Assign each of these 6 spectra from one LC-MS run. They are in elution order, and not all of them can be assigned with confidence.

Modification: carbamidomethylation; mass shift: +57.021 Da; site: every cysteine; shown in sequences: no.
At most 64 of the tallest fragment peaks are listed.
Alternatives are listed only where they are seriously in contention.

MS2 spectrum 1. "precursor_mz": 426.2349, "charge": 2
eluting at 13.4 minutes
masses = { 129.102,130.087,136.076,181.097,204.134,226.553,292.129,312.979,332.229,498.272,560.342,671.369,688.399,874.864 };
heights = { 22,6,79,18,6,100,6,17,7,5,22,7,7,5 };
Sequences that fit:
1. YQDLKGK	firm
Modified residues: none | Share of listed intensity explained: 53%
Fragment assignments: 129.10 y1-H2O | 130.09 y1-NH3 | 136.08 Y immonium | 204.13 y2 | 292.13 b2 | 332.23 y3 | 560.34 y5 | 671.37 y6-NH3 | 688.40 y6

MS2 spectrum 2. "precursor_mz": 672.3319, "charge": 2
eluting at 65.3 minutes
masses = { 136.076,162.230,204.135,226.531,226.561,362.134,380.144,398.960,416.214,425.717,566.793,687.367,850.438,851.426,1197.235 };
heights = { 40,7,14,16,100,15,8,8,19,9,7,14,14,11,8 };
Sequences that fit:
1. DTYLYAISPDGK selected as M+1	good
Modified residues: none | Share of listed intensity explained: 46%
Fragment assignments: 136.08 Y immonium | 204.14 y2 | 362.13 b3-H2O | 380.14 b3 | 416.21 y4 | 425.72 y8(2+) | 687.37 y7 | 850.44 y8

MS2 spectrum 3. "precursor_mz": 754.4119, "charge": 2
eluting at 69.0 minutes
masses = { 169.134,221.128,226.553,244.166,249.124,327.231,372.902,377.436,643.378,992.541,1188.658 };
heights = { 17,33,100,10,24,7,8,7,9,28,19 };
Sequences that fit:
1. TFAPVTFTAQVTPK	good
Modified residues: none | Share of listed intensity explained: 47%
Fragment assignments: 221.13 a2 | 244.17 y2 | 249.12 b2 | 643.38 y6 | 992.54 y9 | 1188.66 y11

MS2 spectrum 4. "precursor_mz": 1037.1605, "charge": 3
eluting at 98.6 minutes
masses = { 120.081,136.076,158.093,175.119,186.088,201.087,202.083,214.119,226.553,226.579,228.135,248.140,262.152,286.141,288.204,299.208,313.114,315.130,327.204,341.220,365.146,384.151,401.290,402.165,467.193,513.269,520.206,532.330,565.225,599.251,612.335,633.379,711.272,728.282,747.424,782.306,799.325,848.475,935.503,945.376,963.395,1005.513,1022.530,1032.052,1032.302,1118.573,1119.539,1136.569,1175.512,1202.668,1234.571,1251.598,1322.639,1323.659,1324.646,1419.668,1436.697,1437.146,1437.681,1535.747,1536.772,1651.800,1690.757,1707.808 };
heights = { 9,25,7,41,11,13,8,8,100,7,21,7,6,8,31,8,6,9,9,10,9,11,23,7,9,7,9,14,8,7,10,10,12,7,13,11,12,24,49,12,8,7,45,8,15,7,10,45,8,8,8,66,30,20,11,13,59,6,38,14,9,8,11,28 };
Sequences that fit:
1. AENSYYAYVGGLIGDVNADNSSTNTMIIR selected as M+1	firm
Modified residues: none | Share of listed intensity explained: 71%
Fragment assignments: 136.08 Y immonium | 158.09 y1-NH3 | 175.12 y1 | 186.09 int. NA | 201.09 b2 | 202.08 int. NS | 214.12 int. VN | 228.14 int. GGL | 286.14 int. IGD | 288.20 y2 | 315.13 b3 | 327.20 int. VGGL | 341.22 int. GGLI | 365.15 int. NSY | 384.15 b4-H2O | 401.29 y3 | 402.17 b4 | 532.33 y4 | 565.23 b5 | 633.38 y5 | 711.27 b6-NH3 | 728.28 b6 | 747.42 y6 | 782.31 b7-NH3 | 799.33 b7 | 848.48 y7 | 935.50 y8 | 945.38 b8-NH3 | 1005.51 y9-NH3 | 1022.53 y9 | 1118.57 y10-H2O | 1119.54 y10-NH3 | 1136.57 y10 | 1175.51 b11 | 1234.57 y11-NH3 | 1251.60 y11 | 1322.64 y12 | 1419.67 y13-NH3 | 1436.70 y13 | 1535.75 y14 | 1690.76 y16-NH3 | 1707.81 y16

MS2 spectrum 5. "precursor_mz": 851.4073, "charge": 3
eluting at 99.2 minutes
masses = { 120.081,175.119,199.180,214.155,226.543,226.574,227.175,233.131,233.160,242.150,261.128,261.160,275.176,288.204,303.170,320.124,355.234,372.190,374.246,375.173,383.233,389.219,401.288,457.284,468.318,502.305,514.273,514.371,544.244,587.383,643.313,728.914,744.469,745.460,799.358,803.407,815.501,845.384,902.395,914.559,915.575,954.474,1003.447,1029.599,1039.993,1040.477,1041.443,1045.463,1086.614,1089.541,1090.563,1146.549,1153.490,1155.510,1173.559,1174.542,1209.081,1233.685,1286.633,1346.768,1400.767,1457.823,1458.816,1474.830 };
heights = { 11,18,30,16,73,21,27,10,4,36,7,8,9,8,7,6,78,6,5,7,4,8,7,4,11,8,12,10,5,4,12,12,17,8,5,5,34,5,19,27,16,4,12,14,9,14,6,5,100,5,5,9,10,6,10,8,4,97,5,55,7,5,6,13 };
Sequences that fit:
1. M[+15.9949]LNVGDWDAIIIGLTGSDEPQGGR with a sodium ion in place of a proton (+21.982 Da) (unlocalised)	tentative
Fragment assignments: 175.12 y1 | 233.13 a2 | 261.13 b2 | 375.17 b3 | 514.27 y5 | 643.31 y6 | 845.38 y8 | 902.40 y9 | 1003.45 y10 | 1039.99 y20(2+) | 1089.54 y21(2+) | 1146.55 y22(2+) | 1153.49 b10 | 1173.56 y12 | 1286.63 y13

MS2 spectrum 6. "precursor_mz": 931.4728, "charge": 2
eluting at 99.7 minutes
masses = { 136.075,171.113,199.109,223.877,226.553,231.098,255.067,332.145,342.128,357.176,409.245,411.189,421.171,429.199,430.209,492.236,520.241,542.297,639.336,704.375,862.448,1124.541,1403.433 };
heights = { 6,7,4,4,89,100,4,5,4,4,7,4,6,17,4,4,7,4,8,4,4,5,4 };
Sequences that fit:
1. YAEGVIFTGWVPLPTPD	good
Modified residues: none | Share of listed intensity explained: 59%
Fragment assignments: 136.08 Y immonium | 171.11 int. PT-CO | 199.11 int. PT | 231.10 y2 | 332.15 y3 | 357.18 int. AEGV | 409.25 int. PLPT | 411.19 y4-H2O | 421.17 b4 | 429.20 y4 | 520.24 b5 | 639.34 y6 | 1124.54 b10

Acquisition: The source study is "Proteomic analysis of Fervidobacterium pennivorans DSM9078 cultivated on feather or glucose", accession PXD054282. The material is from Fervidobacterium pennivorans DSM 9078. Experimental condition: strain: DSM 9078; genome: CP003260. Protease used: trypsin. Acquisition was done on Orbitrap Exploris 480.